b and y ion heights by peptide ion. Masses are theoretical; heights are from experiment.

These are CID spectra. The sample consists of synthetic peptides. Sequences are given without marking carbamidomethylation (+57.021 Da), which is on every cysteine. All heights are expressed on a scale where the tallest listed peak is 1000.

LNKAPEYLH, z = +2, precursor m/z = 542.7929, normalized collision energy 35
-----
156.077[32] y1;
228.134[79] b2;
269.161[48] y2;
356.229[238] b3;
408.716[32] b7++;
427.266[428] b4;
429.229[428] y7++;
432.224[79] y3;
465.258[48] b8++;
486.251[206] y8++;
524.319[333] b5;
561.267[32] y4;
653.362[63] b6;
658.320[1000] y5;
729.357[683] y6;
816.425[32] b7;
857.452[190] y7;
929.509[238] b8;
971.495[79] y8
-----

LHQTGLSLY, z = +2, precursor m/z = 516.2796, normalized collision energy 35
-----
182.081[480] y1;
251.150[40] b2;
295.165[240] y2;
369.201[20] b7++;
379.209[40] b3;
382.197[310] y3;
425.743[380] b8++;
480.257[70] b4;
495.281[70] y4;
537.278[30] b5;
552.303[40] y5;
650.362[710] b6;
653.350[40] y6;
737.394[390] b7;
781.409[40] y7;
850.478[1000] b8
-----

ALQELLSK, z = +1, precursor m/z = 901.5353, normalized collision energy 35
-----
313.187[360] b3;
347.229[360] y3;
442.230[160] b4;
555.314[1000] b5;
589.356[590] y5;
668.398[610] b6;
717.414[270] y6;
755.430[330] b7;
830.498[60] y7
-----

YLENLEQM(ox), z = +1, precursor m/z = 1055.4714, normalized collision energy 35
-----
406.197[80] b3;
423.154[130] y3;
520.240[110] b4;
536.238[170] y4;
633.324[460] b5;
650.281[220] y5;
762.367[650] b6;
779.324[260] y6;
890.425[1000] b7;
892.408[40] y7
-----

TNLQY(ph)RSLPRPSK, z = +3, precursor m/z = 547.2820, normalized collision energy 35
-----
216.098[150] b2;
292.679[70] y5++;
329.182[50] b3;
331.198[60] y3;
349.221[10] y6++;
428.689[10] b6++;
457.241[20] b4;
470.788[50] y8++;
472.205[40] b7++;
487.299[10] y4;
528.747[190] b8++;
584.352[560] y5;
592.303[170] y9++;
655.324[130] b10++;
656.332[480] y10++;
697.436[10] y6;
700.270[20] b5;
703.851[240] b11++;
712.874[1000] y11++;
747.367[70] b12++;
769.896[120] y12++;
943.403[10] b7;
1056.487[30] b8
-----

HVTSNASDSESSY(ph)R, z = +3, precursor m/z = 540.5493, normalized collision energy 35
-----
175.119[40] y1;
209.578[50] y2++;
237.135[30] b2;
296.610[40] y4++;
305.651[230] b6++;
338.182[20] b3;
349.167[150] b7++;
361.131[50] y5++;
404.647[170] y6++;
406.680[100] b8++;
418.149[160] y2;
425.214[30] b4;
450.196[340] b9++;
462.161[220] y7++;
505.181[350] y3;
505.677[1000] y8++;
514.718[550] b10++;
558.234[170] b11++;
592.213[860] y4;
601.750[10] b12++;
610.294[220] b6;
692.257[20] y12++;
697.326[140] b7;
721.255[110] y5;
723.264[20] b13++;
741.791[20] y13++;
808.287[140] y6;
812.353[210] b8;
899.385[40] b9;
923.314[70] y7;
1010.346[10] y8;
1028.428[20] b10
-----

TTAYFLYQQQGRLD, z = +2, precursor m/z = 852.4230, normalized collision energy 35
-----
403.230[40] y3;
437.203[30] b4;
460.251[150] y4;
584.271[30] b5;
588.310[90] y5;
697.356[80] b6;
715.857[70] y11++;
716.369[140] y6;
729.362[1000] b12++;
751.375[40] y12++;
785.904[450] b13++;
801.899[10] y13++;
844.427[40] y7;
860.419[30] b7;
988.477[100] b8;
1007.490[200] y8;
1116.536[70] b9;
1120.575[110] y9;
1244.595[140] b10;
1267.643[80] y10;
1301.616[50] b11;
1430.706[20] y11;
1457.717[40] b12
-----

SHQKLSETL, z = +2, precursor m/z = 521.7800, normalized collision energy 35
-----
225.098[708] b2;
233.150[222] y2;
353.157[139] b3;
362.192[28] y3;
405.709[97] b7++;
409.735[14] y7++;
449.224[83] y4;
456.233[1000] b8++;
478.264[333] y8++;
481.252[167] b4;
562.308[42] y5;
594.336[153] b5;
681.368[97] b6;
690.403[264] y6;
810.410[264] b7;
818.462[611] y7;
911.458[42] b8
-----